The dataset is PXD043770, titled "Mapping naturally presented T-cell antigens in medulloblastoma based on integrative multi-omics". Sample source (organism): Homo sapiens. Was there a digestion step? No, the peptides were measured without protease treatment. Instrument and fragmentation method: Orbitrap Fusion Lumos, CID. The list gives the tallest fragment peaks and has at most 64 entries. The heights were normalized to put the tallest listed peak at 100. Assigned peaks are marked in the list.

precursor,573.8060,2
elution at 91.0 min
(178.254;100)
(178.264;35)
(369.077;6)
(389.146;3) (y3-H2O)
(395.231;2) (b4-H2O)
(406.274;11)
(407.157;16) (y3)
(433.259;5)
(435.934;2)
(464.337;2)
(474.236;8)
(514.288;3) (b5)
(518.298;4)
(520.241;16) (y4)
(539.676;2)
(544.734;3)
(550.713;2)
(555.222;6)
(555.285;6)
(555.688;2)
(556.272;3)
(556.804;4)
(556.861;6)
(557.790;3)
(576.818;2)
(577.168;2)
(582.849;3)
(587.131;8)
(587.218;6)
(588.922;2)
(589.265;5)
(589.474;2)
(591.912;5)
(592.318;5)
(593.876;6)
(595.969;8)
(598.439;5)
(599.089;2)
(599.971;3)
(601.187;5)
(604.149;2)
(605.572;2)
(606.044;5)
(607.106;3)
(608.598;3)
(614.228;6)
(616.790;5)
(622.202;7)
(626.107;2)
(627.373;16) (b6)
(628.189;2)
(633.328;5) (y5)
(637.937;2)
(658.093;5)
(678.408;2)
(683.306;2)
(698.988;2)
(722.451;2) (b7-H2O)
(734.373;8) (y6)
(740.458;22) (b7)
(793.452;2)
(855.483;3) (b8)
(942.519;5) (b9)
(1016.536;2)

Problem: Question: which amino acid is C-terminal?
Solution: W (tryptophan).

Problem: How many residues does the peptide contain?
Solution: The peptide is 10 residues long.

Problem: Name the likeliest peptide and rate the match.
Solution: EVALTLIDSW (confidence 99%)

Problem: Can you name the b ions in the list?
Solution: b5, b6, b7, b8 and b9.